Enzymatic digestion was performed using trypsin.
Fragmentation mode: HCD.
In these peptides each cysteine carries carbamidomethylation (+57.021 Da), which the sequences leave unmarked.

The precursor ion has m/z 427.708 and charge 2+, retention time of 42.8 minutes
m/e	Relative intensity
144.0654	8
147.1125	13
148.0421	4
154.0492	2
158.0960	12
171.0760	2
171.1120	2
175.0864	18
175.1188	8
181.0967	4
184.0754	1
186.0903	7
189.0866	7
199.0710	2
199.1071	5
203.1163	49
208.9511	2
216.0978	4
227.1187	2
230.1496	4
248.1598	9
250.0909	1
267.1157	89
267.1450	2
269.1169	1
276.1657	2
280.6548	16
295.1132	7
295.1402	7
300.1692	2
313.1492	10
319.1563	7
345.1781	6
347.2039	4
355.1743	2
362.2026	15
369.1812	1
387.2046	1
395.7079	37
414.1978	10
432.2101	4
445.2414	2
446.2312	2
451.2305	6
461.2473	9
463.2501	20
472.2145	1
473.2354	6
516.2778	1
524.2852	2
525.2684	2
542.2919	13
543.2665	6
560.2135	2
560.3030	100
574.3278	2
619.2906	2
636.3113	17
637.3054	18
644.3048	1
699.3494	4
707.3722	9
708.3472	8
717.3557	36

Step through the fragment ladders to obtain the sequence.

Precursor (2+) at m/z 427.708: neutral mass 853.401 Da.

The y series goes from the C-terminus, and its starting value is water plus a proton (19.018):
y1 147.1125: +128.0947 = K
y2 248.1598: +101.0473 = T
y3 362.2026: +114.0428 = N
y4 463.2501: +101.0475 = T
y5 560.3030: +97.0529 = P
y6 707.3722: +147.0692 = F
From the last y ion up to MH+: 147.04 = M(+15.99)

M[+15.9949]FPTNTK, calculated mass 853.400 Da, is the peptide that was matched.

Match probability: 0.99
Fragment annotation:
147.1125  y1 +K
248.1598  y2 +T
362.2026  y3 +N
463.2501  y4 +T
560.3030  y5 +P
280.6548  y5(2+)
707.3722  y6 +F
295.1132  b2 +M[+15.9949]F
230.1496  y2-H2O
345.1781  y3-NH3
445.2414  y4-H2O
542.2919  y5-H2O
644.3048  b6-CH4SO
267.1157  a2
395.7079  prec-CH4SO(2+)
171.1120  int. PT-CO
181.0967  int. PT-H2O
199.1071  int. PT
216.0978  int. TN
295.1402  int. PTN-H2O
313.1492  int. PTN
414.1978  int. PTNT